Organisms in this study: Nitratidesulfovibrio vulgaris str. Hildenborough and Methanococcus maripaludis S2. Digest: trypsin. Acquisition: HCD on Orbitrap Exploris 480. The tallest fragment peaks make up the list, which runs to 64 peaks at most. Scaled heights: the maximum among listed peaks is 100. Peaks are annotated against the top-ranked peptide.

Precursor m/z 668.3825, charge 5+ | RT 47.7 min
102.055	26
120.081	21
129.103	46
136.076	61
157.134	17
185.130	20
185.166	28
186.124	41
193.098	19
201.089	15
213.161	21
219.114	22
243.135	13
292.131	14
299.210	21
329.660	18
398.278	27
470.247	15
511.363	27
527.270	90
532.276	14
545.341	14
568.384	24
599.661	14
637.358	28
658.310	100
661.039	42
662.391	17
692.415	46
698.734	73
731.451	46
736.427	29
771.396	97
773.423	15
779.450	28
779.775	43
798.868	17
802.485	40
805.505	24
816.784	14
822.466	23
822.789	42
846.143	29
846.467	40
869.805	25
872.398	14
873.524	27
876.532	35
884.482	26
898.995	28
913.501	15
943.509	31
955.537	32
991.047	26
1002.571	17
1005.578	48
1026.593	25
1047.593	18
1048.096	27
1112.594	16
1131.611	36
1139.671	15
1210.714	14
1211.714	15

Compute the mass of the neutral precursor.
First m/z − 1.00728, then × 5: 3336.876 Da.

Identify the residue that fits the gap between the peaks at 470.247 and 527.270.
Spacing 57.023 -> glycine (G), residue mass 57.021.

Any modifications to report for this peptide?
No, nothing to report.

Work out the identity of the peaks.
y6 (658.310) | y7 (771.396) | y5 (527.270) | y19^3 (698.734) | imm Y (136.076) | b7 (731.451) | y18^3 (661.039) | b2 (186.124) | b8 (802.485) | b11 (1131.611) | y17^2 (955.537) | y20^3 (736.427) | y23^3 (846.143) | IV-CO internal (185.166) | y21^3 (779.450) | y17^3 (637.358) | y16^2 (898.995) | b5 (511.363) | b4 (398.278) | y19^2 M+1 (1048.096) | b9 (873.524) | y8 (884.482) | imm E (102.055) | y18^2 (991.047) | y24^3 (869.805) | b6 (568.384) | y22^3 (822.466) | b3 (299.210) | IV internal (213.161) | LA internal (185.130) | y19^2 (1047.593) | y6^2 (329.660) | b10 (1002.571) | LA-CO internal (157.134) | y10 (1112.594) | AE internal (201.089) | y4 (470.247) | y16^3 (599.661) | GYA internal (292.131) | EI internal (243.135)

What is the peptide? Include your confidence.
GKIVIGYAAEEILALAEKEKVDLIIMGTHGR
ID confidence: almost certain
Other candidates: nothing close

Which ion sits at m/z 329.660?
m/z 329.660 is labelled y6^2, which refers to the last 6 residues (MGTHGR), charge 2+.

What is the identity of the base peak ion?
m/z 658.310 is assigned as y6, that is, the last 6 residues (MGTHGR), charge 1+.